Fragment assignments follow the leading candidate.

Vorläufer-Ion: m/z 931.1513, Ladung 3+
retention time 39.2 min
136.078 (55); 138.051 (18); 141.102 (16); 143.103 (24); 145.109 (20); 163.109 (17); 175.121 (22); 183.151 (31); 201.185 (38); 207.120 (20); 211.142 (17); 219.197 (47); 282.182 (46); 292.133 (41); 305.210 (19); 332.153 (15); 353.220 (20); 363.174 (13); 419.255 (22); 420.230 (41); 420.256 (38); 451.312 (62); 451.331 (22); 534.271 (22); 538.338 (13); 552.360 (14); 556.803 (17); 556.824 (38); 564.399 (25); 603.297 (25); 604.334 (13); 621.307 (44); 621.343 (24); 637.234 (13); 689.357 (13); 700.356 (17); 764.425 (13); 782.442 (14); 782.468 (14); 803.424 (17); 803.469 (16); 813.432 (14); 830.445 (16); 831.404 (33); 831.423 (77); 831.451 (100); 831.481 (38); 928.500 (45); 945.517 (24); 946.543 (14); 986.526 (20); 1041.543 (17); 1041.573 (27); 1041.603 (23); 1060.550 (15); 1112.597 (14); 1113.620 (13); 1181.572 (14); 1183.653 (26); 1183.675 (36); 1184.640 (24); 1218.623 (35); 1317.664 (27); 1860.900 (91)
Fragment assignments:
136.078 → imm(Y)
305.210 → cleaved tag
420.230 → b1
451.312 → y1
534.271 → b2
564.399 → y2
603.297 → b3-H2O
621.307 → b3
700.356 → b4-H2O
782.468 → y4
813.432 → b5-H2O
831.423 → y12-H2O++
831.451 → b5
928.500 → b6
945.517 → y5
1041.573 → b7
1112.597 → b8
1183.653 → b9
1218.623 → y8
Match: (itraq8)-DNSPLPIAAYQVSGEYSMIK(itraq8) 0.90
Precursor mass error: -14.4 ppm
Share of listed intensity explained: 39%

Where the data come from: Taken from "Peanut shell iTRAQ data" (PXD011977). Species sampled: Arachis hypogaea. Conditions of this sample: run type: fraction series; material: shell; extract: high-pH reversed-phase peptide fraction; itraq channels: mixed treatment conditions. Proteins were subjected to digestion with trypsin. The instrument used was TripleTOF 5600.